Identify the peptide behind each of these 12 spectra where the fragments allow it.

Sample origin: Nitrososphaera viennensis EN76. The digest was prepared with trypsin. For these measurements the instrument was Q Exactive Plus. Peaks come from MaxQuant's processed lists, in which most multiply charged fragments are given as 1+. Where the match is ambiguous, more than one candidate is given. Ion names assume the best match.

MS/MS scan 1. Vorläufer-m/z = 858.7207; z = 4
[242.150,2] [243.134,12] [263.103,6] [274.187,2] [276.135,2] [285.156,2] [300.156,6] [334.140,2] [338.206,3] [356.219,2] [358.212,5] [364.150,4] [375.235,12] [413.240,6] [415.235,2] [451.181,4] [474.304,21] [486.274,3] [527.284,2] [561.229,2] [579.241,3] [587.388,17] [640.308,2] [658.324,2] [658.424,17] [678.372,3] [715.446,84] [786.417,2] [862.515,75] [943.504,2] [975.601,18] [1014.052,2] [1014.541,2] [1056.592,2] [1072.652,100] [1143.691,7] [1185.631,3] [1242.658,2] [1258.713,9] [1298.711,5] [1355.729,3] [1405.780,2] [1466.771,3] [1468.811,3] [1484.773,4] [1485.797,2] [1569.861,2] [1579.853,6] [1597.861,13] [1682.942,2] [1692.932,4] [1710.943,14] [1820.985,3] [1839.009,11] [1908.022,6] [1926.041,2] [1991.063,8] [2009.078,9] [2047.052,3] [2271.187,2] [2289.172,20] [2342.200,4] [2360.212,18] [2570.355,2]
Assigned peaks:
274.187 → y2
375.235 → y3
474.304 → y4
587.388 → y5
658.424 → y6
715.446 → y7
862.515 → y8
975.601 → y9
1072.652 → y10
1143.691 → y11
1258.713 → y12
1405.780 → y13
243.134 → b2
356.219 → b3
413.240 → b4
527.284 → b5
658.324 → b6
786.417 → b7
486.274 → b9++
1185.631 → b11
1298.711 → b12
1355.729 → b13
678.372 → b13++
1484.773 → b14
1597.861 → b15
1710.943 → b16
1839.009 → b17
1926.041 → b18
1014.052 → b19++
2289.172 → b21
2360.212 → b22
2570.355 → b24
1579.853 → b30++
358.212 → y3-NH3
338.206 → b3-H2O
640.308 → b6-H2O
1466.771 → b14-H2O
1692.932 → b16-H2O
1820.985 → b17-H2O
1908.022 → b18-H2O
2009.078 → b19-H2O
2271.187 → b21-H2O
2342.200 → b22-H2O
1569.861 → a15
1682.942 → a16
242.150 → internal IQ
263.103 → internal FD
276.135 → internal FGA
285.156 → internal IGN
300.156 → internal IGE
334.140 → internal FDA
364.150 → internal TFD
415.235 → internal PLFG
451.181 → internal STFD
ID: EIIGNMKGKDVIGELIQSTFDAPLFGALVTVR, very high, 99%

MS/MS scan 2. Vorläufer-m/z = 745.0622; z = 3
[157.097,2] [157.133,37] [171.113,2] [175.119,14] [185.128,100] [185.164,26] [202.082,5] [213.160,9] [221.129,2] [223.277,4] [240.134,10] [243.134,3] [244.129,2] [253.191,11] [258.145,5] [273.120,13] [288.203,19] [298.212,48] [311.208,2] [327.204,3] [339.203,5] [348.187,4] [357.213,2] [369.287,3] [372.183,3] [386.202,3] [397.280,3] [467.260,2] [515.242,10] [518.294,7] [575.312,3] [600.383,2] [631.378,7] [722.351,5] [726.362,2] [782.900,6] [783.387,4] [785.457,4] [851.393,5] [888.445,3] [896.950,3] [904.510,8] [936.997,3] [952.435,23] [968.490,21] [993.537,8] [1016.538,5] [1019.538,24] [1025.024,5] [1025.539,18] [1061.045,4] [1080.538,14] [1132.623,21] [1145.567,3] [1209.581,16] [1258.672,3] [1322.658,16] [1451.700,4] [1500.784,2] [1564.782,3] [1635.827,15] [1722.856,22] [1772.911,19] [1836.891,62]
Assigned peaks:
175.119 → y1
288.203 → y2
575.312 → y5
722.351 → y6
851.393 → y7
952.435 → y8
1080.538 → y9
1209.581 → y10
1322.658 → y11
1451.700 → y12
726.362 → y12++
1564.782 → y13
782.900 → y13++
1635.827 → y14
1722.856 → y15
1836.891 → y16
968.490 → y17++
1025.024 → y18++
185.128 → b2
298.212 → b3
397.280 → b4
888.445 → y8-CH4SO
1016.538 → y9-CH4SO
1258.672 → y11-CH4SO
1500.784 → y13-CH4SO
1772.911 → y16-CH4SO
157.133 → a2
369.287 → a4
185.164 → internal LV-CO
202.082 → internal NS
213.160 → internal LV
240.134 → internal EK-H2O
243.134 → internal LE
258.145 → internal EK
273.120 → internal NSA
327.204 → internal LVN
386.202 → internal NSAL
ID: IALVNSALEIEKTEM[Oxidation]SAEIR, very high, 99%

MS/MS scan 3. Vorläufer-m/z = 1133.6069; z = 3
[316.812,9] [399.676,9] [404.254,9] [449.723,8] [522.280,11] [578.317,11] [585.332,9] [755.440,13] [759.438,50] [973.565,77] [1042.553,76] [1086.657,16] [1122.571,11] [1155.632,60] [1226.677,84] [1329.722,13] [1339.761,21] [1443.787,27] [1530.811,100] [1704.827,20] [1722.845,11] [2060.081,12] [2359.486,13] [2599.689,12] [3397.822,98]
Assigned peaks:
404.254 → y3
759.438 → y6
973.565 → y8
1086.657 → y9
1329.722 → y11
1443.787 → y12
1530.811 → y13
2060.081 → y18
1122.571 → y20++
585.332 → b5
755.440 → b7
1042.553 → b10
1155.632 → b11
578.317 → b11++
1226.677 → b12
1339.761 → b13
ID: RELSVGISEAIALADETLSNNEITINQLKEK, high, 90%

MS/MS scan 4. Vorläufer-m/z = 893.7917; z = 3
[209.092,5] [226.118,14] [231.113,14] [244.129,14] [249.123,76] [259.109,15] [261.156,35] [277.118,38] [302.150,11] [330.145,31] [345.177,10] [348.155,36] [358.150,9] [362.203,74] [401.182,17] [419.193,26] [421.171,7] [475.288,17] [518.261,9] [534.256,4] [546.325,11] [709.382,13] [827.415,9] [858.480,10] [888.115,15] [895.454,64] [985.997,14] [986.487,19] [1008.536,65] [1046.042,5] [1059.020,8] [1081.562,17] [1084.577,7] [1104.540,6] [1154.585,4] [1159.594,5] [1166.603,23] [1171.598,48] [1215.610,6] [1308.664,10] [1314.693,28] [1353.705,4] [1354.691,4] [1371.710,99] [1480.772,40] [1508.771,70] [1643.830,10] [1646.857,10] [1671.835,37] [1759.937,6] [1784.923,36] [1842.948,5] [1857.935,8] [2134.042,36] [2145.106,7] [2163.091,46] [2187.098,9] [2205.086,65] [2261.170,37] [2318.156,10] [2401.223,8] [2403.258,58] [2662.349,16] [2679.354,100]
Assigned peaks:
261.156 → y2
362.203 → y3
475.288 → y4
546.325 → y5
709.382 → y6
895.454 → y8
1008.536 → y9
1171.598 → y10
1308.664 → y11
1046.042 → y18++
1081.562 → y19++
2261.170 → y20
1166.603 → y21++
2403.258 → y22
277.118 → b2
348.155 → b3
419.193 → b4
518.261 → b5
858.480 → b8
1084.577 → b10
1215.610 → b11
1314.693 → b12
1371.710 → b13
1508.771 → b14
1671.835 → b15
1784.923 → b16
985.997 → b18++
2134.042 → b19
2205.086 → b20
2318.156 → b21
1159.594 → b21++
244.129 → y2-NH3
345.177 → y3-NH3
1154.585 → y10-NH3
2145.106 → y19-NH3
259.109 → b2-H2O
330.145 → b3-H2O
401.182 → b4-H2O
1353.705 → b13-H2O
1354.691 → b13-NH3
827.415 → b15-H2O++
1059.020 → b19-NH3++
2187.098 → b20-H2O
2401.223 → b22-H2O
249.123 → a2
1480.772 → a14
1643.830 → a15
888.115 → prec-NH3+++
2679.354 → prec
358.150 → internal GHY
421.171 → internal GEYA
ID: EFAAVAIRPEMVGHYLGEYAITNK, very high, 99%

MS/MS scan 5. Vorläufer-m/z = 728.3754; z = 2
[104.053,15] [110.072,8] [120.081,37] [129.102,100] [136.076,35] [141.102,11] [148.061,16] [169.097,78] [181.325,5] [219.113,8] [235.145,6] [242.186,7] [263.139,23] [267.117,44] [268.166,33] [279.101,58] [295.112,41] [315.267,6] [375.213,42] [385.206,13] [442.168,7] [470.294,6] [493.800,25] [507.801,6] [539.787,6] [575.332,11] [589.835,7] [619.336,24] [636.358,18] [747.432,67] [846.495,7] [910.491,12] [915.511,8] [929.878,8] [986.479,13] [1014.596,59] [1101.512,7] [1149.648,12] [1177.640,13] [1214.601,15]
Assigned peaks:
148.061 → y1
279.101 → y2
442.168 → y3
219.113 → b2
375.213 → b3
619.336 → b5
747.432 → b6
915.511 → b8
1014.596 → b9
507.801 → b9++
1177.640 → b10
141.102 → internal PA-CO
169.097 → internal PA
235.145 → internal VY-CO
263.139 → internal VY
267.117 → internal YM-CO
268.166 → internal PAV
295.112 → internal YM
104.053 → M immonium
120.081 → F immonium
136.076 → Y immonium
ID: FARPFKPAVYME, very high, 99%

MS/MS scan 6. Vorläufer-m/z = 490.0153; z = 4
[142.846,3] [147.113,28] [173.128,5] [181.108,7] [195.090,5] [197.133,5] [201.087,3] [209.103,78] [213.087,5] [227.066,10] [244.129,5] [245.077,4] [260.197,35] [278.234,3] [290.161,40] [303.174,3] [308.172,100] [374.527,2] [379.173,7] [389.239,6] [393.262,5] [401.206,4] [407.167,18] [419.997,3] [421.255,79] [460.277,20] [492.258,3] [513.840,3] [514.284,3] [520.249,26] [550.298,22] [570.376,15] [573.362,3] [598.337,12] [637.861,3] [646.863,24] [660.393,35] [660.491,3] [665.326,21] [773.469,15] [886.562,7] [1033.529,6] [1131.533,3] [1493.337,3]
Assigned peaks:
147.113 → y1
260.197 → y2
389.239 → y3
460.277 → y4
573.362 → y5
660.393 → y6
773.469 → y7
886.562 → y8
598.337 → y11++
646.863 → y12++
209.103 → b2
308.172 → b3
421.255 → b4
550.298 → b5
665.326 → b6
637.861 → y12-H2O++
290.161 → b3-H2O
181.108 → a2
393.262 → a4
201.087 → internal AE
213.087 → internal DP
227.066 → internal ED-H2O
245.077 → internal ED
401.206 → internal SIAE
407.167 → internal PDGH
520.249 → internal PDGHL
ID: HAVIEDPDGHLISIAEIK, very high, 99%

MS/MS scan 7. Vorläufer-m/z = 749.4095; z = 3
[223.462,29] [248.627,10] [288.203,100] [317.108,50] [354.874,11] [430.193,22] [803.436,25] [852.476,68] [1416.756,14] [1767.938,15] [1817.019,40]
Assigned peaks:
288.203 → y2
852.476 → y15++
1817.019 → y16
317.108 → b3
430.193 → b4
ID: SDNLIVALVVVESQYGRDLR, low, 60% / something else, low, 40%

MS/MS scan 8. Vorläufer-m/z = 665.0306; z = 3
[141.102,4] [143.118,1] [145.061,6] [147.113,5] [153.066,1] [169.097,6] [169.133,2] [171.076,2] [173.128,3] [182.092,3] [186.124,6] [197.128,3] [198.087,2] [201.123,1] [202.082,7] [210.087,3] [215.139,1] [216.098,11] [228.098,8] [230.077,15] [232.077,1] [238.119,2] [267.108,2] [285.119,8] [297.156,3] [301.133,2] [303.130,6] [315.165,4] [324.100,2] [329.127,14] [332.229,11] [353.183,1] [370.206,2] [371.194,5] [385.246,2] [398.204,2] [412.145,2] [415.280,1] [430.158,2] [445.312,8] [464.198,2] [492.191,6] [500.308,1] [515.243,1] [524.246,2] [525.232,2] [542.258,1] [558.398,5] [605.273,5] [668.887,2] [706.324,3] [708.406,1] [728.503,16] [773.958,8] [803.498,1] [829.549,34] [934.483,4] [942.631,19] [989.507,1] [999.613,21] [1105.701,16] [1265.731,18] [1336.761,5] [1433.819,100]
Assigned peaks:
147.113 → y1
332.229 → y3
445.312 → y4
558.398 → y5
728.503 → y7
829.549 → y8
415.280 → y8++
942.631 → y9
1105.701 → y10
1265.731 → y11
1336.761 → y12
668.887 → y12++
1433.819 → y13
773.958 → y14++
145.061 → b2
708.406 → y13-H2O++
228.098 → b3-H2O
430.158 → b5-NH3
542.258 → b6-H2O
141.102 → internal PA-CO
169.097 → internal PA
173.128 → internal SL-CO
186.124 → internal GK
197.128 → internal LT-H2O
198.087 → internal TN-H2O
201.123 → internal SL
202.082 → internal NS
215.139 → internal LT
216.098 → internal TN
232.077 → internal AC[Carbamidomethyl]
285.119 → internal STN-H2O
297.156 → internal NSL-H2O
303.130 → internal STN
315.165 → internal NSL
324.100 → internal C[Carbamidomethyl]Y
329.127 → internal PAC[Carbamidomethyl]
385.246 → internal LTGL
492.191 → internal PAC[Carbamidomethyl]Y
605.273 → internal PAC[Carbamidomethyl]YL
706.324 → internal PAC[Carbamidomethyl]YLT
ID: GSTNSLPAC[Carbamidomethyl]YLTGLLLGKK, very high, 99%

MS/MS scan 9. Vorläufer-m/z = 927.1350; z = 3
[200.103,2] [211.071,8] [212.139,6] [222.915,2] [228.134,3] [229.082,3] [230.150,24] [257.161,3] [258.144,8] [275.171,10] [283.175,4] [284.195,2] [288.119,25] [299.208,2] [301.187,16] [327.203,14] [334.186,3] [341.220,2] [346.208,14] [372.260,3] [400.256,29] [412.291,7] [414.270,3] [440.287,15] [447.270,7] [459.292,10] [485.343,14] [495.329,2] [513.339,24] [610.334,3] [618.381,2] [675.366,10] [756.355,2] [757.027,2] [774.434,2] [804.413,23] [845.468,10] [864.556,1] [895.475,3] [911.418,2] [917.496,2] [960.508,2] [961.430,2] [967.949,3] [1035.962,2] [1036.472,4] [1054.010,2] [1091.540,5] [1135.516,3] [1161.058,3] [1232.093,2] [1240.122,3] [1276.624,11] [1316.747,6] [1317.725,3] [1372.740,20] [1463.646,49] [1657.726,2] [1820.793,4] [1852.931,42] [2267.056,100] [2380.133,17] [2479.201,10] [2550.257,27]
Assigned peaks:
275.171 → y2
346.208 → y3
459.292 → y4
675.366 → y6
774.434 → y7
845.468 → y8
960.508 → y9
1091.540 → y10
1463.646 → y13
1657.726 → y15
1820.793 → y16
1035.962 → y18++
2267.056 → y20
2380.133 → y21
2479.201 → y22
1240.122 → y22++
2550.257 → y23
230.150 → b2
301.187 → b3
400.256 → b4
513.339 → b5
1316.747 → b12
1161.058 → b21++
257.161 → y2-H2O
258.144 → y2-NH3
212.139 → b2-H2O
283.175 → b3-H2O
495.329 → b5-H2O
372.260 → a4
485.343 → a5
200.103 → internal AQ
284.195 → internal AVI
299.208 → internal KAV
334.186 → internal PVH
412.291 → internal KAVI
447.270 → internal IPVH
610.334 → internal PVHLY
1036.472 → y18++ M+1
ID: TKAVIPVHLYGHPC[Carbamidomethyl]DMDAVSELAQK, very high, 99%

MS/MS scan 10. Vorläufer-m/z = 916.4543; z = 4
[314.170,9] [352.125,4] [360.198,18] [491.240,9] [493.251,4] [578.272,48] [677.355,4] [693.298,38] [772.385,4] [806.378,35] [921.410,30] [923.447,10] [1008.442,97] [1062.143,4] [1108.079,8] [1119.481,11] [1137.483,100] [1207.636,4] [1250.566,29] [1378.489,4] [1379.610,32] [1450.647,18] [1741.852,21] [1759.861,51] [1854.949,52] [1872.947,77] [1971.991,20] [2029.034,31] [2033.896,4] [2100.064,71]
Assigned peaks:
360.198 → y3
491.240 → y4
578.272 → y5
693.298 → y6
806.378 → y7
921.410 → y8
1008.442 → y9
1137.483 → y10
1250.566 → y11
1379.610 → y12
1450.647 → y13
352.125 → b3
1759.861 → b17
1872.947 → b18
2029.034 → b20
2100.064 → b21
1119.481 → y10-H2O
1741.852 → b17-H2O
1854.949 → b18-H2O
314.170 → internal LAE
ID: [Acetyl]-GHDKPVATLTSHSAVESIVGALAELESDIDSMNAR, very high, 98%

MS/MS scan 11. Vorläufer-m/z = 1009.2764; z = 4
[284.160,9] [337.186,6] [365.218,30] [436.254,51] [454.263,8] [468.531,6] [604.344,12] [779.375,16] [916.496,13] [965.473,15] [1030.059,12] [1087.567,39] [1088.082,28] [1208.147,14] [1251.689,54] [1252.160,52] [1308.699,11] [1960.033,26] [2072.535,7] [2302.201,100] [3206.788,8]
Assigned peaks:
916.496 → y17++
1960.033 → y18
1030.059 → y19++
1087.567 → y20++
2302.201 → y21
1208.147 → y22++
284.160 → b3
965.473 → b10
337.186 → b4-H2O
604.344 → b7-H2O
365.218 → internal VPAP
436.254 → internal PAPVA
ID: SVPAPVAPDMPQAGTLSIQDVQSLLDSIESARVQSLSAR, low, 60% / something else, low, 40%

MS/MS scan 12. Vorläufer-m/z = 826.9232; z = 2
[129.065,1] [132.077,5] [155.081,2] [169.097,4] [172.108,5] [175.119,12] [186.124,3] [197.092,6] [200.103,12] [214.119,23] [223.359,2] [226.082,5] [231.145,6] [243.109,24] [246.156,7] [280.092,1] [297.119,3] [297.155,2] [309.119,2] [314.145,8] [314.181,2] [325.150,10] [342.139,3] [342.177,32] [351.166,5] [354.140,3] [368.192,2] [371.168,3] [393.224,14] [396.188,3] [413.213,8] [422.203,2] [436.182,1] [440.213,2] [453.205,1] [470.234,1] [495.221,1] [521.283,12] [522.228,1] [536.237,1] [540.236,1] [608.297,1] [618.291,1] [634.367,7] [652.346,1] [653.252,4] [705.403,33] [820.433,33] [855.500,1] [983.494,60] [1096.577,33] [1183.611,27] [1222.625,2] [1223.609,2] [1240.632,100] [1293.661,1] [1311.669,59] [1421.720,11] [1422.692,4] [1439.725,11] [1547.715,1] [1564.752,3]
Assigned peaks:
175.119 → y1
246.156 → y2
393.224 → y3
521.283 → y4
634.367 → y5
705.403 → y6
820.433 → y7
983.494 → y8
1096.577 → y9
1183.611 → y10
1240.632 → y11
1311.669 → y12
1439.725 → y13
214.119 → b2
342.177 → b3
413.213 → b4
470.234 → b5
1222.625 → y11-H2O
1223.609 → y11-NH3
1293.661 → y12-H2O
1421.720 → y13-H2O
1422.692 → y13-NH3
197.092 → b2-NH3
325.150 → b3-NH3
396.188 → b4-NH3
453.205 → b5-NH3
540.236 → b6-NH3
652.346 → b7-H2O
186.124 → a2
314.181 → a3
129.065 → internal AG
172.108 → internal QA-CO
200.103 → internal QA
243.109 → internal NQ
314.145 → internal NQA
371.168 → internal NQAG
ID: VNQAGSLYDALQFAR, very high, 99%